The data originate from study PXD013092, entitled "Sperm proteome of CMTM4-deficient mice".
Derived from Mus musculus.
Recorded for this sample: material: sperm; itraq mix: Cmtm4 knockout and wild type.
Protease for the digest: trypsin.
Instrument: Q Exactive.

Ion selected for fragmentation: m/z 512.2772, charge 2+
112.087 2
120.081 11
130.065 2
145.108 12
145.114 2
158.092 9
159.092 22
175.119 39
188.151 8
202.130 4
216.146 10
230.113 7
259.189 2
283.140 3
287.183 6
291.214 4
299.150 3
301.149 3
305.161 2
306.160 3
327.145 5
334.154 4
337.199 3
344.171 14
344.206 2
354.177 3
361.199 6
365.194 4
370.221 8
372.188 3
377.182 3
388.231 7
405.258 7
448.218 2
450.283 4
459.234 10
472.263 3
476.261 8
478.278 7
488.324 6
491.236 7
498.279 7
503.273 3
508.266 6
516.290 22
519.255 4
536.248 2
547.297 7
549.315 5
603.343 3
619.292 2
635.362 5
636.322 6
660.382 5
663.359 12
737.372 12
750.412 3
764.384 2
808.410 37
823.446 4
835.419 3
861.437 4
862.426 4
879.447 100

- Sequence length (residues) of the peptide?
  It has 7 residues.

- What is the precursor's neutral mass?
  Multiplying (m/z − 1.00728) by 2 gives a neutral mass of 1022.540 Da.

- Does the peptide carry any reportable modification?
  Affirmative: an iTRAQ 4-plex tag on the N-terminus.

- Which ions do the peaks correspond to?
  y1 175.12, y6 808.41, b4 516.29, imm W 159.09, y2-NH3 344.17, intact tag 145.11, b5 663.36, y5 737.37, imm F 120.08, b1 216.15, y1-NH3 158.09, a1 188.15, b3-H2O 370.22, b4-H2O 498.28, int TQ 230.11, b3 388.23, y3-NH3 491.24, y2 361.20, y4 636.32, b2 287.18, y3 508.27, a5 635.36, int FW 334.15, int ATQ-H2O 283.14, int ATQ 301.15, int FW-CO 306.16, p-H2O(2+) 503.27, int TQF 377.18, a2 259.19, y4-NH3 619.29, imm R-NH3 112.09, int ATQF 448.22

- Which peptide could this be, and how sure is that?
  (itraq4)-AATQFWR (near certain)